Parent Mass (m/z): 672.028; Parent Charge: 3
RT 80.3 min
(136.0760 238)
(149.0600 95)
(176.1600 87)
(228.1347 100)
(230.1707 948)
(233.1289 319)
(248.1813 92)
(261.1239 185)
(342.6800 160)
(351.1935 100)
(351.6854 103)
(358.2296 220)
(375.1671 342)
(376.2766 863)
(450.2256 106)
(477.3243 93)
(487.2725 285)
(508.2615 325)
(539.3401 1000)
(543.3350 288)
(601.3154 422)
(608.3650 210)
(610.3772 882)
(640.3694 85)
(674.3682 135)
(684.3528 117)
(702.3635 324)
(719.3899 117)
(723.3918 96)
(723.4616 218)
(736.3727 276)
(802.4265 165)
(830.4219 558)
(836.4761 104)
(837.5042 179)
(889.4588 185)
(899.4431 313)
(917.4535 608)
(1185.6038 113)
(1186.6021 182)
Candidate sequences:
1. [+229.1629]-QENTQSPYNLAYK[+229.1629] (confidence 0.99)
Theoretical neutral mass: 2013.0573 Da | Bond coverage: 11 of 12 | From protein: Renin receptor (Atp6ap2, Q9CYN9) | Residues: 286-298 | Species: Mus musculus | Neutral mass: 2013.062 Da
Explained peaks:
(136.0760 238) imm Y
(149.0600 95) none
(176.1600 87) none
(228.1347 100) int NL
(230.1707 948) whole tag
(233.1289 319) int PY-CO
(248.1813 92) none
(261.1239 185) int PY
(342.6800 160) none
(351.1935 100) none
(351.6854 103) none
(358.2296 220) b1
(375.1671 342) int PYN
(376.2766 863) y1
(450.2256 106) none
(477.3243 93) none
(487.2725 285) b2
(508.2615 325) none
(539.3401 1000) y2
(543.3350 288) none
(601.3154 422) b3
(608.3650 210) none
(610.3772 882) y3
(640.3694 85) none
(674.3682 135) a4
(684.3528 117) b4-H2O
(702.3635 324) b4
(719.3899 117) none
(723.3918 96) none
(723.4616 218) y4
(736.3727 276) none
(802.4265 165) a5
(830.4219 558) b5
(836.4761 104) none
(837.5042 179) y5
(889.4588 185) a6
(899.4431 313) b6-H2O
(917.4535 608) b6
(1185.6038 113) none
(1186.6021 182) none

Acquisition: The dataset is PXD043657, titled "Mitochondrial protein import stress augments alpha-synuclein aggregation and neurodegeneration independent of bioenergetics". The material is from Mus musculus. Sample conditions: material: spinal cord, Triton X-100 insoluble fraction; extract: 0.5% Triton X-100 insoluble fraction. enzyme=trypsin. Data acquired on Orbitrap Fusion Lumos.